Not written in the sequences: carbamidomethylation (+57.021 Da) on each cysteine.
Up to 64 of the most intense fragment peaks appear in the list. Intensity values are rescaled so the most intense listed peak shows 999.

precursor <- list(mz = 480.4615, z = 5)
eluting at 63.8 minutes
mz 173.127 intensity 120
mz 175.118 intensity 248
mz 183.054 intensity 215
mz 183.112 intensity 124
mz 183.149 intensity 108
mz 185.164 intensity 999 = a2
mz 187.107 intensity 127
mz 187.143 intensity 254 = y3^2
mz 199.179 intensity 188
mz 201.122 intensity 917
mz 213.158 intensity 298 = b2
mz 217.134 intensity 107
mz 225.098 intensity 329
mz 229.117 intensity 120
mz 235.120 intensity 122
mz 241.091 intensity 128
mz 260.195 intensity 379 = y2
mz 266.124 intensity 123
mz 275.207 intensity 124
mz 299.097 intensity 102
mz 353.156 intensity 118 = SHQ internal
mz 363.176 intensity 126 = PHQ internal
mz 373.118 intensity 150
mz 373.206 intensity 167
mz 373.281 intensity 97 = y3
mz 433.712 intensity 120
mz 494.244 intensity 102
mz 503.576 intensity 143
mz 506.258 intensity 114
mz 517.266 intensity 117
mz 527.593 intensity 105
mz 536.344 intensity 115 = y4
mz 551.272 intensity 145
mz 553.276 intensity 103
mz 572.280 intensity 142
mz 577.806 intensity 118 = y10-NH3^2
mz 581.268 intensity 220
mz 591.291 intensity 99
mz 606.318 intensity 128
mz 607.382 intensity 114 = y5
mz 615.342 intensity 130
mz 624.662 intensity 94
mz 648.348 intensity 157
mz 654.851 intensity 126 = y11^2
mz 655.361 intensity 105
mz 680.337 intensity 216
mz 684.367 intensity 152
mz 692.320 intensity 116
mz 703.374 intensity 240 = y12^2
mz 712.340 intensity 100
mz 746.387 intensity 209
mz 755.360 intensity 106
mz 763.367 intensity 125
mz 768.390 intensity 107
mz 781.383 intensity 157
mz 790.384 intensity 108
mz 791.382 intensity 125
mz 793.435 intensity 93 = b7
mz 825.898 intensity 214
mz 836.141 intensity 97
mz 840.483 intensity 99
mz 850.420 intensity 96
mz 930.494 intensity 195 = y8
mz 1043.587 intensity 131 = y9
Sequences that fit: {"LVDLSHQVTPHQIHDAAYLLK": "99%"}
Modifications: none; Elemental formula: C109H172N30O31; Calculated monoisotopic mass: 2397.2805 Da; Precursor error: -3.9 ppm; Explained intensity: 31%; Bond coverage: 10 of 20; Protein's organism: Nitrospira moscoviensis; Order not shown by the fragments: L1-V2, D3-Q7, V8-T9, H11-Q12, H14-A16, L20-K21

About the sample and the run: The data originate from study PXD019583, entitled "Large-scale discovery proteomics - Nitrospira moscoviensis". The origin of the sample is Nitrospira moscoviensis. Sample details: run type: fraction series; strain: M-1; genome: NZ_CP011801.1; material: cells; medium: NOB mineral salts medium with nitrite; setting: membrane bioreactor, steady state; extract: soluble protein fraction, high pH reversed-phase fractionated; fraction: high pH fraction 6. Protease: trypsin. The data come from Q Exactive.